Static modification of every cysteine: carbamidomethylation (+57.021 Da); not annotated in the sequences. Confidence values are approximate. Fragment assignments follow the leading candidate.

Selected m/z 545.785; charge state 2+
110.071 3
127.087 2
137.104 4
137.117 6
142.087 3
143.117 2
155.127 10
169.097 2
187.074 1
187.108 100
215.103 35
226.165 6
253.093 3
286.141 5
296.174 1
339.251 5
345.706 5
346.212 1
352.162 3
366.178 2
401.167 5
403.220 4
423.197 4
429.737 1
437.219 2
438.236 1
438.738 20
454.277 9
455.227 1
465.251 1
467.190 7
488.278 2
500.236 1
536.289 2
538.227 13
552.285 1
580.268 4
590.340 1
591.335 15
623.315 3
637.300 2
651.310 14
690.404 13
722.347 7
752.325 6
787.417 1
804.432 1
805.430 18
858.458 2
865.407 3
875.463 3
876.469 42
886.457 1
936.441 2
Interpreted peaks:
155.127	y1 +K(+8)
226.165	y2 +A
339.251	y3 +I
454.277	y4 +D
591.335	y5 +H
296.174	y5 2+
690.404	y6 +V
345.706	y6 2+
805.430	y7 +D
403.220	y7 2+
876.469	y8 +A
438.738	y8 2+
215.103	b2 +DV
286.141	b3 +A
401.167	b4 +D
500.236	b5 +V
637.300	b6 +H
752.325	b7 +D
865.407	b8 +I
936.441	b9 +A
137.117	y1-H2O
787.417	y7-H2O
858.458	y8-H2O
429.737	y8-H2O 2+
187.108	a2
187.074	int(AD)
253.093	int(HD)
352.162	int(DVH)
366.178	int(HDI)
423.197	int(ADVH)
437.219	int(HDIA)
465.251	int(VHDI)
467.190	int(DVHD)
110.071	immonium H
346.212	y6 2+ M+1
Plausible peptides: {"DVADVHDIAK(+8)": "almost certain"}
PTMs: a heavy SILAC label on K10
Formula: C40[13C]6H75N11[15N]2O17
Theoretical neutral mass: 1089.5546 Da
Cleavages seen: 8 of 9
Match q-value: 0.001

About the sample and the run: Source species: Escherichia coli. Enzyme used for proteolysis: trypsin. Fragmentation by HCD; spectra measured on LTQ Orbitrap Elite.